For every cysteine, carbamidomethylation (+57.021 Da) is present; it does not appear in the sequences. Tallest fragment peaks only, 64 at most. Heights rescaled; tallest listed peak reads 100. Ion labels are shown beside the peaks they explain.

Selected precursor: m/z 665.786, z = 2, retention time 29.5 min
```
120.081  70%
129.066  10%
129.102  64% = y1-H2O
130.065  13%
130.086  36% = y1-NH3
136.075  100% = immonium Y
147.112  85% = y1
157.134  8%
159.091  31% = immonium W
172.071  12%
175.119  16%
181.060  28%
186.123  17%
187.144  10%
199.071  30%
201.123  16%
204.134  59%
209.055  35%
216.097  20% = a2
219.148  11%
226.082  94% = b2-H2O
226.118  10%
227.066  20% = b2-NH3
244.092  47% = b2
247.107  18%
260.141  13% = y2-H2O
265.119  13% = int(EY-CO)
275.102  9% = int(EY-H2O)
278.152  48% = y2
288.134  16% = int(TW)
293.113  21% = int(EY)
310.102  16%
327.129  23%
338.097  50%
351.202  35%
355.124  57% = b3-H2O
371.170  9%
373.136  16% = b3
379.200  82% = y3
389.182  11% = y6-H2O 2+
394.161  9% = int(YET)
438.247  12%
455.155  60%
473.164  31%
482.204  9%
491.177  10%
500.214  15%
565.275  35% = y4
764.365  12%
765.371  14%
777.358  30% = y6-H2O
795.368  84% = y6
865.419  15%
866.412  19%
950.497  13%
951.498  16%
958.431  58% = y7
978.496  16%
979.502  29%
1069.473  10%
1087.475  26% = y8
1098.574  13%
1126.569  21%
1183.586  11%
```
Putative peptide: ENEYETWTMK (very strong, 99%)
Modifications: none | Calculated monoisotopic mass: 1329.5547 Da | Intensity explained: 55% | Protein: Interleukin-10 receptor subunit beta (IL10RB, Q08334) | Protein positions: 137-146 | Neutral mass: 1329.557 Da

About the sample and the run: Species of origin: Homo sapiens. The sample: material: urine; clinical group: healthy; extract: protein fraction (ultrafiltration retentate, digested); fraction: fraction 3-5; method: LC-MS/MS, Q Exactive. Fragmentation used: HCD.